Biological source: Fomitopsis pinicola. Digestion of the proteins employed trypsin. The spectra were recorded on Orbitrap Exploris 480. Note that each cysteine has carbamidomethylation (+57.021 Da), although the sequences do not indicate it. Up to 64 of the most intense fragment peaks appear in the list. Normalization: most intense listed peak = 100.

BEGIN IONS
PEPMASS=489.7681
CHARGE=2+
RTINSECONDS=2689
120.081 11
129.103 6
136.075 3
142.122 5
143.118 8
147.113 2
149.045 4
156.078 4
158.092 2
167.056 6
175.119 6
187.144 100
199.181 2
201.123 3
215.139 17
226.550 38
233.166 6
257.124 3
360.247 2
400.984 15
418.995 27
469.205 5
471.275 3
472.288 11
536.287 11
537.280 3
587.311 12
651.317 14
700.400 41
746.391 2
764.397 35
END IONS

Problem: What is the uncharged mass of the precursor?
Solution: Taking the proton mass 1.00728 off the m/z and then multiplying by 2 gives 977.522 Da.

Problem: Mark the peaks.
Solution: a2 = 187.14 | y6-CH4SO = 700.40 | y6 = 764.40 | b2 = 215.14 | y5 = 651.32 | y5-CH4SO = 587.31 | y4 = 536.29 | y4-CH4SO = 472.29 | y1 = 175.12 | y1-NH3 = 158.09 | y6-H2O = 746.39

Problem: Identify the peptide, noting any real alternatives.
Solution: TIIDLM(+15.99)TR
P(correct): 0.98

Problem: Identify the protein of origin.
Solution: ATP-citrate synthase (DAEQUDRAFT_811794, A0A165Q2G3, Daedalea quercina), residues 371 to 378.

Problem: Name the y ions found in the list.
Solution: y1, y4, y5 and y6.

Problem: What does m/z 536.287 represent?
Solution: m/z: 536.287 | Ion: y4 | Description: the last 4 residues (LMTR), charge 1+

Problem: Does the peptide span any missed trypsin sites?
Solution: No missed cleavages.